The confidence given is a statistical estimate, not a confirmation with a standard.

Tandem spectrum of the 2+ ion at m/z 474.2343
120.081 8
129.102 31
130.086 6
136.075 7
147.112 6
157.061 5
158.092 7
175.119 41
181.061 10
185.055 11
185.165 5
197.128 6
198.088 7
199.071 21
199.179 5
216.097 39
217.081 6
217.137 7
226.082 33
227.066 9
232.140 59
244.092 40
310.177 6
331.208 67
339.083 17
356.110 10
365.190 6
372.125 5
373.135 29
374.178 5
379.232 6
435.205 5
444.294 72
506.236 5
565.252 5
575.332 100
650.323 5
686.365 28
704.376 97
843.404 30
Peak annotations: [(175.119, "y1+"), (232.140, "y2+"), (331.208, "y3+"), (444.294, "y4+"), (575.332, "y5+"), (704.376, "y6+"), (244.092, "b2+"), (373.135, "b3+"), (158.092, "y1-NH3+"), (686.365, "y6-H2O+"), (226.082, "b2-H2O+"), (227.066, "b2-NH3+"), (356.110, "b3-NH3+"), (216.097, "a2+")]
What it could be:
1. NEEMLVGR (near certain)
Chemical formula: C38H66N12O14S
Monoisotopic mass: 946.4542 Da
Precursor mass error: -0.2 ppm
Protein's organism: Homo sapiens
Residues the ladder does not order: N1-E2

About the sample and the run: The specimen is from Homo sapiens. Digestion enzyme: trypsin. MS2 fragmentation method: HCD.